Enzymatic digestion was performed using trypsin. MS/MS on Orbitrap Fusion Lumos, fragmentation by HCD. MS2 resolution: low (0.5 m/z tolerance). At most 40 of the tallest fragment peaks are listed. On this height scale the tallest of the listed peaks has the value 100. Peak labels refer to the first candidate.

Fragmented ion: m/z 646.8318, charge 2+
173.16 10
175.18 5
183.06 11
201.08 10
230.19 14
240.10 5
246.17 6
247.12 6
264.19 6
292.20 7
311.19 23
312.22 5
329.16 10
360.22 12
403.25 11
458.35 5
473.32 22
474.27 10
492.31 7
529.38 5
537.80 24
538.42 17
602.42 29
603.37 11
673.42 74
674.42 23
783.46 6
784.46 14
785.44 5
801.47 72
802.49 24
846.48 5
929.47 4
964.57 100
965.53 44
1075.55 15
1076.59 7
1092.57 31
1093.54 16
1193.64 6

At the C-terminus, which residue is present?
Arginine, i.e. R.

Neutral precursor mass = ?
1291.649 Da, obtained as 2 × (m/z − 1.00728).

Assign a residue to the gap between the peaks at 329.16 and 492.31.
Spacing 163.15 -> tyrosine (Y), residue mass 163.06.

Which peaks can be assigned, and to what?
y1 = 175.18, y2 = 246.17, y3 = 360.22, y4 = 473.32, y5 = 602.42, y6 = 673.42, y7 = 801.47, y8 = 964.57, y9 = 1092.57, y10 = 1193.64, b2 = 201.08, b3 = 329.16, b4 = 492.31, y7-H2O = 783.46, y7-NH3 = 784.46, y9-NH3 = 1075.55, y9-H2O++ = 537.80, b2-H2O = 183.06, b3-H2O = 311.19, a2 = 173.16, y5 isotope = 603.37, y6 isotope = 674.42, y7-NH3 isotope = 785.44, y7 isotope = 802.49, y8 isotope = 965.53, y9-NH3 isotope = 1076.59, y9 isotope = 1093.54

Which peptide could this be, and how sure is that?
{"VTQYQAEINAR": 0.99}

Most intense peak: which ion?
Ion y8 is the peak at m/z 964.57: the last 8 residues (YQAEINAR), charge 1+.

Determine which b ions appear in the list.
b2, b3 and b4.

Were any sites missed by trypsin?
No.